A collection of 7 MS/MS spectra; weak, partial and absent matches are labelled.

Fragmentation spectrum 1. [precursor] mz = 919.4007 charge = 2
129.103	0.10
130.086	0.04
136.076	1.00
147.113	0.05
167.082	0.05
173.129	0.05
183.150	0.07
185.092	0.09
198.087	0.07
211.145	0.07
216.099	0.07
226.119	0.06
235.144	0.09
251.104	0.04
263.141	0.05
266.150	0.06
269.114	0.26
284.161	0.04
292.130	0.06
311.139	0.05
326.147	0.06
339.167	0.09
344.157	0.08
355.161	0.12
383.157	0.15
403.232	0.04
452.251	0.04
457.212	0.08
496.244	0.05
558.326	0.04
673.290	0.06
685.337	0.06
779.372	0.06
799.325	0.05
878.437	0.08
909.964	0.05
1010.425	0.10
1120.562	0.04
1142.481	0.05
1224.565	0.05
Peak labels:
269.114  y2
216.099  b2
344.157  b3
685.337  b6
251.104  y2-H2O
198.087  b2-H2O
326.147  b3-H2O
1142.481  b11-H2O
183.150  int. PI-CO
211.145  int. PI
226.119  int. QP
235.144  int. VY-CO
263.141  int. VY
311.139  int. YF
457.212  int. PIMD
673.290  int. PIMDTD
136.076  Y immonium
Candidate: NTQPIMDTDGSYFVYS
Assignment confidence: 85%
Other possibilities: none in contention

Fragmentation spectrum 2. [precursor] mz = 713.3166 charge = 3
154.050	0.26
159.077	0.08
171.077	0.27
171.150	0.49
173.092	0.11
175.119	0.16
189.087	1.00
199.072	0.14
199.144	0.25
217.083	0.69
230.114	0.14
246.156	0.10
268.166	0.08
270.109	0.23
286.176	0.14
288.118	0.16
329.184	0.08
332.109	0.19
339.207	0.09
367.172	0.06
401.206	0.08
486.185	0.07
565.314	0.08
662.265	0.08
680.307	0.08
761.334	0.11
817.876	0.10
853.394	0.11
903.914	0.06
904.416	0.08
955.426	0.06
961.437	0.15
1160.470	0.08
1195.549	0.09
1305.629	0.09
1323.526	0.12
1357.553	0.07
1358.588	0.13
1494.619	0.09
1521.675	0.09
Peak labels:
1195.549  y10
1358.588  y11
1521.675  y12
761.334  y12++
817.876  y13++
853.394  y14++
903.914  y15++
961.437  y16++
217.083  b2
332.109  b3
199.072  b2-H2O
486.185  b5-H2O
189.087  a2
173.092  int. TA
268.166  int. TAL-H2O
270.109  int. DTA-H2O
286.176  int. TAL
288.118  int. DTA
904.416  y15++ isotope
Candidate: SEDTALYYC(+57.02)ARPRGNYAM
Assignment confidence: 90%
Other possibilities: none in contention

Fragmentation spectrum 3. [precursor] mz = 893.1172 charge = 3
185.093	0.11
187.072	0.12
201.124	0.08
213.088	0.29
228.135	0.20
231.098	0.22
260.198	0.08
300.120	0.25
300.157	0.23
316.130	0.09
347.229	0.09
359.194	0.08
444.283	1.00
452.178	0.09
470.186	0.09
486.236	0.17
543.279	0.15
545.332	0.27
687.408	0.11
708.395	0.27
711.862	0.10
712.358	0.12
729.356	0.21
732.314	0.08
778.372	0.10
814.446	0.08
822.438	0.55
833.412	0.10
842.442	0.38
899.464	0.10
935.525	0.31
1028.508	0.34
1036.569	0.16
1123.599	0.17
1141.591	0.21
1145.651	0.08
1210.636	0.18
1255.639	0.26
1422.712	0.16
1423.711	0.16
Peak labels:
687.408  y6
833.412  y15++
300.157  b3
486.236  b4
Candidate: GLEWIGEINPDSSTINYTPSLKDK
Assignment confidence: 55%
Other possibilities: none in contention

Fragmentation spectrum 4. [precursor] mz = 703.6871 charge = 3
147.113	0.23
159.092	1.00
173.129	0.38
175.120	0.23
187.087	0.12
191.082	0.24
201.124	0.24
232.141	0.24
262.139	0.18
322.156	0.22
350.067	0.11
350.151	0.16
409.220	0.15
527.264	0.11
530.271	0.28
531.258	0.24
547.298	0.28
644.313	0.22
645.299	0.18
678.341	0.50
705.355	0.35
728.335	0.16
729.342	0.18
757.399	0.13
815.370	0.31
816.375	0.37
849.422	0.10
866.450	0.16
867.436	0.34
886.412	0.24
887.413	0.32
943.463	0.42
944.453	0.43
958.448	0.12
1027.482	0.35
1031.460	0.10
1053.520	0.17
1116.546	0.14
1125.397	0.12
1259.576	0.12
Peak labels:
175.120  y1
232.141  y2
530.271  y5
644.313  y6
757.399  y7
943.463  y9
867.436  b8
1053.520  b9
527.264  b9++
849.422  b8-H2O
159.092  W immonium
Candidate: QRPGQ(+0.98)GLEWIGEINPSNGR
Assignment confidence: 45%
Other possibilities: Q(+0.98)RPGQGLEWIGEINPSNGR 40%
The doubt is over which residue is modified.

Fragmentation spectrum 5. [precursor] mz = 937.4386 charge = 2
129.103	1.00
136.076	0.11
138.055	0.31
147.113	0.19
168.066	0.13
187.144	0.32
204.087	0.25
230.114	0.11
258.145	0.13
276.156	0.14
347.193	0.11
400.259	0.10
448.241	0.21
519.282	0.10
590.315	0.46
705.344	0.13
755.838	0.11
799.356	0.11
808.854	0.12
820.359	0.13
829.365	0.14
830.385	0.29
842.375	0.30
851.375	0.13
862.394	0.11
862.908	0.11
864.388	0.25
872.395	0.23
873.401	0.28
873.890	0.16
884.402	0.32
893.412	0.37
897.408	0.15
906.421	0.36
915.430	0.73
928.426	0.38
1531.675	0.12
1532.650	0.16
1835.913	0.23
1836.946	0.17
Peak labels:
147.113  y1
276.156  y2
347.193  y3
448.241  y4
519.282  y5
590.315  y6
400.259  b4
864.388  b17++
129.103  y1-H2O
258.145  y2-H2O
755.838  b15-NH3++
187.144  a2
928.426  prec-H2O++
Candidate: TLKGETTTEAVDAATAEK plus a calcium ion in place of two protons (+37.947 Da), site not determined
Assignment confidence: 40%
Other possibilities: none in contention

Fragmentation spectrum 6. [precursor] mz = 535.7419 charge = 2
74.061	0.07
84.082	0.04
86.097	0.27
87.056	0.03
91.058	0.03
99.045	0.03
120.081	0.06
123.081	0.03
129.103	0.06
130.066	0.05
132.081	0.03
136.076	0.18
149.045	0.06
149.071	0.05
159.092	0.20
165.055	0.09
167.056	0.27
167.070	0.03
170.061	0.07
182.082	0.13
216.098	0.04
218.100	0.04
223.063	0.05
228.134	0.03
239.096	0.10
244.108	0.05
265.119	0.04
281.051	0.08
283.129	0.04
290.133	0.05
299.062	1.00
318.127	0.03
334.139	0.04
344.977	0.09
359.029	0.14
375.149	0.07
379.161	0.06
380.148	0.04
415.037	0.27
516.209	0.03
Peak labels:
182.082  y1
283.129  y2
318.127  b2
375.149  b3
265.119  y2-H2O
379.161  y3-H2O
380.148  y3-NH3
290.133  a2
74.061  T immonium
86.097  L/I immonium
87.056  N immonium
136.076  Y immonium
159.092  W immonium
Candidate: WMGWINTY
Assignment confidence: 45%
Other possibilities: none in contention

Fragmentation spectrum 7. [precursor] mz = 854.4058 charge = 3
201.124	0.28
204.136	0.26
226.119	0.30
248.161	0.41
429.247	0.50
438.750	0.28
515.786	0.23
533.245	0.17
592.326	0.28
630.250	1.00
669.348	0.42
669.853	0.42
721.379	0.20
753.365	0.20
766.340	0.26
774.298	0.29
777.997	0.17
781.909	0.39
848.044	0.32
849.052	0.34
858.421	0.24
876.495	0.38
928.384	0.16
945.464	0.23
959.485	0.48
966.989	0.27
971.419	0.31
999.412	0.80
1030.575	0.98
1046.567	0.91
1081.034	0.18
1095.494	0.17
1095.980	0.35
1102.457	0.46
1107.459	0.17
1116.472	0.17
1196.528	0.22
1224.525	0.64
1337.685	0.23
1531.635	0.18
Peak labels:
204.136  y2
1046.567  y12
592.326  y13++
1337.685  y15
669.348  y15++
781.909  y18++
630.250  b6
774.298  b8
928.384  b10
999.412  b11
1224.525  b14
971.419  a11
1196.528  a14
226.119  int. PGA
669.853  y15++ isotope
Candidate: GDRGEN(+0.98)GSPGAPGAPGHPGPPGPVGPSGK
Assignment confidence: 85%
Other possibilities: none in contention

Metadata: The peptides come from proteins digested with trypsin. Fragmentation by HCD; spectra measured on Q Exactive HF.